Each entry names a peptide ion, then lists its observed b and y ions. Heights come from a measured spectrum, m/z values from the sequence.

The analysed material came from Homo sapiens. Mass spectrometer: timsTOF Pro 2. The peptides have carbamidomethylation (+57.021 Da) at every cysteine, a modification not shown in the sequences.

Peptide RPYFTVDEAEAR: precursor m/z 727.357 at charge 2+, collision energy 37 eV
<pre>
(246.156 506) [y2]
(417.224 1000) [b3]
(575.278 592) [y5]
(879.436 925) [b7]
(1008.479 454) [b8]
(1037.490 339) [y9]
(1208.558 805) [b10]
(1279.595 362) [b11]
(1297.606 374) [y11]
</pre>

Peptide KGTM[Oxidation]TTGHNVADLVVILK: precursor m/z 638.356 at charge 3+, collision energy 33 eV
<pre>
(472.716 612) [b9++]
(522.251 635) [b10++]
(557.769 1000) [b11++]
(615.283 806) [b12++]
(684.502 629) [y6]
(770.893 776) [b15++]
(799.529 435) [y7]
(870.566 600) [y8]
(969.634 812) [y9]
(1083.677 618) [y10]
</pre>

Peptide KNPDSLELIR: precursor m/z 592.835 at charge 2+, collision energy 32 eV
<pre>
(243.145 831) [b2]
(643.414 423) [y5]
(845.473 1000) [y7]
(942.525 416) [y8]
(1056.568 669) [y9]
</pre>

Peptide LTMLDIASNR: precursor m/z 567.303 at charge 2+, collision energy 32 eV
<pre>
(346.180 323) [b3]
(447.231 365) [y4]
(459.264 425) [b4]
(560.315 290) [y5]
(574.291 293) [b5]
(675.342 780) [y6]
(788.426 1000) [y7]
(919.467 616) [y8]
(1020.514 153) [y9]
</pre>

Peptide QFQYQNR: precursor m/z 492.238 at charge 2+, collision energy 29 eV
<pre>
(276.134 609) [b2]
(289.162 324) [y2]
(404.193 508) [b3]
(417.220 645) [y3]
(567.256 387) [b4]
(580.284 969) [y4]
(708.342 930) [y5]
(809.358 531) [b6]
(855.411 1000) [y6]
</pre>

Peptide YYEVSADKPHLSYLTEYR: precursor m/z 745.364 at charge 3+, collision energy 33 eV
<pre>
(327.134 569) [b2]
(338.182 450) [y2]
(456.177 346) [b3]
(467.225 386) [y3]
(527.248 470) [b9++]
(555.245 248) [b4]
(642.277 599) [b5]
(652.320 634) [b11++]
(840.423 664) [y14++]
(844.420 1000) [y6]
(889.957 911) [y15++]
(954.479 530) [y16++]
(1044.536 421) [y8]
(1278.648 282) [y10]
</pre>

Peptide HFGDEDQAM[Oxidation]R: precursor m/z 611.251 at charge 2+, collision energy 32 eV
<pre>
(285.135 757) [b2]
(457.183 1000) [b4]
(521.250 537) [y4]
(701.253 448) [b6]
(880.346 471) [y7]
(937.368 882) [y8]
(1084.436 603) [y9]
</pre>

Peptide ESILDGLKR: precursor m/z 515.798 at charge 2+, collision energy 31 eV
<pre>
(330.166 345) [b3]
(473.319 1000) [y4]
(588.346 616) [y5]
(615.298 345) [b6]
(701.430 559) [y6]
(814.515 441) [y7]
(901.547 100) [y8]
</pre>

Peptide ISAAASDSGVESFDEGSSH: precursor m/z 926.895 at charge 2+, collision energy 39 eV
<pre>
(343.198 925) [b4]
(414.235 1000) [b5]
(859.416 414) [b10]
(865.332 782) [y8]
(994.375 436) [y9]
(1237.497 391) [y12]
(1439.556 474) [y14]
(1510.593 474) [y15]
</pre>

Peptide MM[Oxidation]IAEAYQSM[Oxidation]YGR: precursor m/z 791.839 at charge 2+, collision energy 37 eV
<pre>
(392.167 1000) [b3]
(592.247 576) [b5]
(629.271 704) [y5]
(757.330 488) [y6]
(920.393 408) [y7]
(991.430 656) [y8]
(1041.438 848) [b9]
(1120.473 96) [y9]
(1304.594 520) [y11]
</pre>

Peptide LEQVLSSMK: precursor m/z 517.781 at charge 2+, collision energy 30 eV
<pre>
(243.134 290) [b2]
(365.185 240) [y3]
(452.217 384) [y4]
(470.261 251) [b4]
(565.301 1000) [y5]
(664.370 420) [y6]
(792.428 641) [y7]
(921.471 284) [y8]
</pre>

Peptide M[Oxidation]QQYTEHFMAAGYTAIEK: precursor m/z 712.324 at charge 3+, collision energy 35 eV
<pre>
(276.155 664) [y2]
(362.697 504) [y6++]
(462.245 636) [y9++]
(467.690 728) [b7++]
(541.224 1000) [b8++]
(561.324 748) [y5]
(606.744 932) [b9++]
(642.263 648) [b10++]
(669.829 604) [y12++]
(734.350 640) [y13++]
(781.409 228) [y7]
(784.874 424) [y14++]
(787.824 468) [b13++]
(797.313 360) [b6]
(852.446 516) [y8]
(866.406 708) [y15++]
(873.866 136) [b15++]
(923.483 416) [y9]
(930.408 604) [b16++]
(930.435 604) [y16++]
(994.465 280) [y17++]
(1054.524 516) [y10]
(1201.592 400) [y11]
</pre>

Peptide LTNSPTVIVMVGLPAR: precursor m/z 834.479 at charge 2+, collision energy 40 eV
<pre>
(329.182 1000) [b3]
(416.214 789) [b4]
(743.423 708) [y7]
(826.467 390) [b8]
(842.492 585) [y8]
(955.576 333) [y9]
(1054.644 634) [y10]
(1212.666 504) [b12]
(1339.777 187) [y13]
</pre>

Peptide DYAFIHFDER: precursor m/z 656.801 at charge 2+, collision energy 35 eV
<pre>
(279.098 346) [b2]
(304.162 750) [y2]
(350.135 922) [b3]
(419.188 278) [y3]
(497.203 261) [b4]
(566.257 466) [y4]
(610.287 263) [b5]
(703.316 1000) [y5]
(747.346 421) [b6]
(816.400 491) [y6]
(894.414 258) [b7]
(963.468 659) [y7]
(1009.441 118) [b8]
(1034.505 431) [y8]
(1138.484 278) [b9]
(1197.569 185) [y9]
</pre>